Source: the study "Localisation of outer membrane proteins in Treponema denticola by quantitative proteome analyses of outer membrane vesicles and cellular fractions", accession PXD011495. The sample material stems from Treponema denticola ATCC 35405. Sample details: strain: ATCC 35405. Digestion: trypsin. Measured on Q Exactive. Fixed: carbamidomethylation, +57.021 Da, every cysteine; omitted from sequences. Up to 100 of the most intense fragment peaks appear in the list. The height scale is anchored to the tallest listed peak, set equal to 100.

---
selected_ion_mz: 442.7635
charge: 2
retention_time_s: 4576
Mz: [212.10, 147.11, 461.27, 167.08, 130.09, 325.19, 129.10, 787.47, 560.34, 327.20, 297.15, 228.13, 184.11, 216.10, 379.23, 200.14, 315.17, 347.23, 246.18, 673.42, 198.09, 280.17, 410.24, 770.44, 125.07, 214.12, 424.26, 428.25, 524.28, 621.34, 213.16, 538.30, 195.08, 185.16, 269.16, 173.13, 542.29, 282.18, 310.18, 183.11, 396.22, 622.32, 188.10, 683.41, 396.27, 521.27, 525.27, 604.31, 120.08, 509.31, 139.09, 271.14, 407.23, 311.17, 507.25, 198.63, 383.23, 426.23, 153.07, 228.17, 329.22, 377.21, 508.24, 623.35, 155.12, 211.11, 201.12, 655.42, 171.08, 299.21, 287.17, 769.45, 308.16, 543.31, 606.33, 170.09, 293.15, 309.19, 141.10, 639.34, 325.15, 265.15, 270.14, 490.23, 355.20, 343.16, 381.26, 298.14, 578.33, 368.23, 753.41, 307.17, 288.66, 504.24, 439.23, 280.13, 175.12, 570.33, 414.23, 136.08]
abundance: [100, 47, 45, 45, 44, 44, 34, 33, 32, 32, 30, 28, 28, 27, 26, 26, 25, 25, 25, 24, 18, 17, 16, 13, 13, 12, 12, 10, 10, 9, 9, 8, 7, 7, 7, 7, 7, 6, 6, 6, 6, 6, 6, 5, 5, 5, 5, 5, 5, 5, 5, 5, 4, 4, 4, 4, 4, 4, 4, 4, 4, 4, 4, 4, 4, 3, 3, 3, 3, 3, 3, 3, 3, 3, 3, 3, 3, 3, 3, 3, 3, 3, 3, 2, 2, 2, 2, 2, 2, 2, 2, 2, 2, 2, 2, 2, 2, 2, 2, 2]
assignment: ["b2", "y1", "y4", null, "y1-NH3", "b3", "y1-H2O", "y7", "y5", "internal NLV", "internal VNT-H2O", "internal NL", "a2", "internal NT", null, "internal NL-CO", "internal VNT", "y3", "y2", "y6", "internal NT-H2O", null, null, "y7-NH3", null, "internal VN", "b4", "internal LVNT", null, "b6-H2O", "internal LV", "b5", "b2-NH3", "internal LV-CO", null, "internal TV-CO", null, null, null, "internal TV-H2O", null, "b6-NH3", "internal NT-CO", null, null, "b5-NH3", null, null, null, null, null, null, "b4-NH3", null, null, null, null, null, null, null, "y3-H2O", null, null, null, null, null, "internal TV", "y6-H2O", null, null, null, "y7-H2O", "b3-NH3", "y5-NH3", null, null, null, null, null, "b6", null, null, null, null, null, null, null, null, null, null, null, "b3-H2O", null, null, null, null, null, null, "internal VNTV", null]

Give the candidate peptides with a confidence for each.
PNLVNTVK
Certainty: near certain, 99%
Alternative assignments: n/a

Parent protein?
LemA family protein (TDE_0955, Q73P44), residues 59 to 66.

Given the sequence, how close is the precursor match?
The expected m/z is 442.7636, making the error -0.3 ppm.

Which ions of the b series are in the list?
b2, b3, b4, b5 and b6.